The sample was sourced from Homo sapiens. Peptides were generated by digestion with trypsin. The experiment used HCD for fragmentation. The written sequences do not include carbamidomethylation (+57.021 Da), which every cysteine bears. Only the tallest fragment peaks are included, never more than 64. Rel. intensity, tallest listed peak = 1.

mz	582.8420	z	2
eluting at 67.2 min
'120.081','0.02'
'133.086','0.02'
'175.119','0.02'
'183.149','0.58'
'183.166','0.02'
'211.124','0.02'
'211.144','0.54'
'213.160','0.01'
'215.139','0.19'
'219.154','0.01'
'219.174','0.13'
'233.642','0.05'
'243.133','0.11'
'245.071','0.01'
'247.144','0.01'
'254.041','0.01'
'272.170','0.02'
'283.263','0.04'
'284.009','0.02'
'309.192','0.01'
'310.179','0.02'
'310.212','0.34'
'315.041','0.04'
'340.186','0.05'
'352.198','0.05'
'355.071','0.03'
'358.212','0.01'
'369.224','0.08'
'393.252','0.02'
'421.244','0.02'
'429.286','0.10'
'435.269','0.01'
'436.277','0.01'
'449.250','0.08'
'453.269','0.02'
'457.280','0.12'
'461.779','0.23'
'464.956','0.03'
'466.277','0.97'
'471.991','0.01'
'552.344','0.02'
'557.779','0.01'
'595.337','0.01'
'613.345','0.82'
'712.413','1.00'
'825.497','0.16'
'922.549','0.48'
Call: LEPIVFPPPR
Assignment confidence: 99%
Close rivals: none
Modified residues: none
Molecular formula: C57H89N13O13
Monoisotopic mass: 1163.6703 Da
Mass error: -0.7 ppm
Cleavages seen: 8 of 9
Source protein: Testis-specific Y-encoded-like protein 6 (TSPYL6, Q8N831)
Protein positions: 44-53
Taxon: Homo sapiens
Precursor neutral mass: 1163.669 Da
Residues whose order the peaks leave open: L1-E2
Labelled peaks: 175.12: y1 +R | 272.17: y2 +P | 369.22: y3 +P | 466.28: y4 +P | 613.35: y5 +F | 712.41: y6 +V | 825.50: y7 +I | 922.55: y8 +P | 461.78: y8^2+ | 243.13: b2 +LE | 340.19: b3 +P | 453.27: b4 +I | 552.34: b5 +V | 352.20: y3-NH3 | 449.25: y4-NH3 | 215.14: a2 | 183.15: int(PI-CO) | 211.14: int(PI) | 213.16: int(IV) | 247.14: int(VF) | 310.21: int(PIV) | 457.28: int(PIVF) | 120.08: immonium F